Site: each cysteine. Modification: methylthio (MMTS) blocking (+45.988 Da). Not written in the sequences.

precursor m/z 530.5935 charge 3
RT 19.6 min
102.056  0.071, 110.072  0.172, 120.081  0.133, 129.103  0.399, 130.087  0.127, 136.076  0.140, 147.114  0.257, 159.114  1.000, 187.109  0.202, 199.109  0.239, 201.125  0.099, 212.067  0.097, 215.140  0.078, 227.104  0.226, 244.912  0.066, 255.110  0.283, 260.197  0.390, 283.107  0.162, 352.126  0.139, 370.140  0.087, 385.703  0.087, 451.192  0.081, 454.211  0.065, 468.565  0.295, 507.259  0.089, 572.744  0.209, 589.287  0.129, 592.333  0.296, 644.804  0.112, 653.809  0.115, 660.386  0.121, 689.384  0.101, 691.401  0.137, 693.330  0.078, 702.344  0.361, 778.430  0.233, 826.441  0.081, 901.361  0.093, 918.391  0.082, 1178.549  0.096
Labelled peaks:
147.114	y1 +K
260.197	y2 +L
689.384	y6
826.441	y7 +H
589.287	y10^2 +MGY
653.809	y11^2 +E
702.344	y12^2 +P
187.109	b2 +SV
451.192	b8^2
129.103	y1-H2O
130.087	y1-NH3
644.804	y11-H2O^2
693.330	y12-H2O^2
159.114	a2
199.109	PE-CO internal
227.104	PE internal
102.056	immonium E
110.072	immonium H
136.076	immonium Y
What it could be: {"SVPEMGYHADKDLK": "99%"}
Modified residues: none | Matched intensity: 59% | Bonds covered: 7 of 13 | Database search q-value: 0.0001 | Source protein: Long-chain-fatty-acid--CoA ligase 2 (FAA2, P39518) | Protein positions: 526-539 | Order taken from the database: S1-V2, M5-Y7, A9-D12

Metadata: Species sampled: Saccharomyces cerevisiae. Recorded for this sample: material: mitochondria; method: Orbitrap Exploris 480, DDA positive mode. The proteins underwent trypsin digestion.